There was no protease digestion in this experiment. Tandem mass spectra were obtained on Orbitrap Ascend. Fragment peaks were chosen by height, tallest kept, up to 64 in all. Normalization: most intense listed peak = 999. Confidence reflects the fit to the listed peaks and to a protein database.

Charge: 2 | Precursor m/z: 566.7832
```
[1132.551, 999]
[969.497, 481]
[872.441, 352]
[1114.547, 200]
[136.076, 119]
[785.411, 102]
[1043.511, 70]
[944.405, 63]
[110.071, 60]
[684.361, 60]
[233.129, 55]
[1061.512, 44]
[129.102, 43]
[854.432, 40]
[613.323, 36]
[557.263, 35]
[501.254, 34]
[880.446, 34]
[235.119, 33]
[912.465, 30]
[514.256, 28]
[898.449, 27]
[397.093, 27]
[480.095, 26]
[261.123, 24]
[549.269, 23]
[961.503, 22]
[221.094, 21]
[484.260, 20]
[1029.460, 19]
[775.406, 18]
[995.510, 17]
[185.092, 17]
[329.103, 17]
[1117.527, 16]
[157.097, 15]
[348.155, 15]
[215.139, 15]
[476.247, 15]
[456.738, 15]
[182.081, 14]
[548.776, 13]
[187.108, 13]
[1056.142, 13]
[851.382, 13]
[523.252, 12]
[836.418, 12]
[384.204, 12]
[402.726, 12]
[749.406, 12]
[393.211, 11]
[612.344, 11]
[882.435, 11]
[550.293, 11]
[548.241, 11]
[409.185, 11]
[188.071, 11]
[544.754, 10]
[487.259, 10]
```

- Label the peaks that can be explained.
  221.09 [y2 +MA] | 514.26 [y4 +RH] | 613.32 [y5 +V] | 684.36 [y6 +A] | 785.41 [y7 +T] | 393.21 [y7 2+] | 872.44 [y8 +S] | 969.50 [y9 +P] | 261.12 [b2 +YP] | 348.16 [b3 +S] | 775.41 [b7] | 912.47 [b8 +H] | 456.74 [b8 2+] | 1043.51 [b9 +M] | 384.20 [y7-H2O 2+] | 854.43 [y8-H2O] | 476.25 [y9-H2O 2+] | 233.13 [a2] | 1132.55 [precursor] | 157.10 [int. PS-CO] | 185.09 [int. PS] | 612.34 [int. PSTAVR] | 110.07 [immonium H] | 136.08 [immonium Y]

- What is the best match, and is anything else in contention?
  YPSTAVRHMA (prob. 0.99)

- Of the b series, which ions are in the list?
  b2, b3, b7, b8 and b9.

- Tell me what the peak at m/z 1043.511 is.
  The ion observed at m/z 1043.511 is b9. It represents the first 9 residues (YPSTAVRHM), charge 1+.

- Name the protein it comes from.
  TATA-binding protein-associated factor 172 (BTAF1, O14981), residues 1117 to 1126.